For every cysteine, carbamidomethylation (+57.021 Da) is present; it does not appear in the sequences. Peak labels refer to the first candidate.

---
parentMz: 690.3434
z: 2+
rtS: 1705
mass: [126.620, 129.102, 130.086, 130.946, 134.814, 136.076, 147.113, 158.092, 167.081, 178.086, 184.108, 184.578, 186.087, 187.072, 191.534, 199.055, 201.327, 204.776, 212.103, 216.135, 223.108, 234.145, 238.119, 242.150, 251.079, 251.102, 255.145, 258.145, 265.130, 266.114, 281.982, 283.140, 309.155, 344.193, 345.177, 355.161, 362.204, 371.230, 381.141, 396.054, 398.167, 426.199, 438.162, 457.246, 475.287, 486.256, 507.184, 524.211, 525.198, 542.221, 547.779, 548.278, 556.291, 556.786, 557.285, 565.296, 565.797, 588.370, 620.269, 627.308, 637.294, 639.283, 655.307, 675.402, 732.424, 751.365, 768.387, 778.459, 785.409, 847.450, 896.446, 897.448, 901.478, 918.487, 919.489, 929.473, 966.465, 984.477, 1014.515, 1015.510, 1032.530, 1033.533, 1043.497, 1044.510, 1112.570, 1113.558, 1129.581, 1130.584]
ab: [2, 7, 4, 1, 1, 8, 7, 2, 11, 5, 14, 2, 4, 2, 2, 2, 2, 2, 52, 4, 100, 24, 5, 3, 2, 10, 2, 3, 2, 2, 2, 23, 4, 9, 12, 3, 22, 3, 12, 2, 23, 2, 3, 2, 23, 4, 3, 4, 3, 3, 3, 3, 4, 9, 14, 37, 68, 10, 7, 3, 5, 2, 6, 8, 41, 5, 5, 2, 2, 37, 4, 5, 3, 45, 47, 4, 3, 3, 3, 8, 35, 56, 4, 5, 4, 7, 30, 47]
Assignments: 129.102 = y1-H2O, 130.086 = y1-NH3, 136.076 = imm. Y, 147.113 = y1, 158.092 = NA-CO internal, 184.108 = PN-CO internal, 186.087 = NA internal, 187.072 = AD internal, 212.103 = PN internal, 216.135 = y2-H2O, 223.108 = a2, 234.145 = y2, 242.150 = LQ internal, 251.102 = b2, 258.145 = GSL internal, 283.140 = PNA internal, 344.193 = y3-H2O, 345.177 = y3-NH3, 362.204 = y3, 371.230 = GSLL internal, 398.167 = PNAD internal, 475.287 = y4, 542.221 = PNADGS internal, 556.291 = y11-H2O(2+), 556.786 = y11-NH3(2+), 565.296 = y11(2+), 588.370 = y5, 675.402 = y6, 732.424 = y7, 847.450 = y8, 918.487 = y9, 919.489 = y9 M+1, 1014.515 = y10-H2O, 1015.510 = y10-NH3, 1032.530 = y10, 1129.581 = y11
Rank 1: SYPNADGSLLQSK
Est. probability: 0.99
Molecular formula: C59H94N16O22 | Error: -0.4 ppm | Matched intensity: 65% | Backbone bonds with an ion: 11 of 12 | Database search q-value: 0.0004 | Protein match: Uncharacterized protein (Fjoh_2059, A5FI83) | Position in protein: 2098-2110 | Residues whose order the peaks leave open: S1-Y2

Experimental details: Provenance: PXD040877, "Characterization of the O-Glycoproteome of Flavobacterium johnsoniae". The sample originates from Flavobacterium johnsoniae UW101. Enzyme: trypsin. MS used: Orbitrap Fusion Lumos.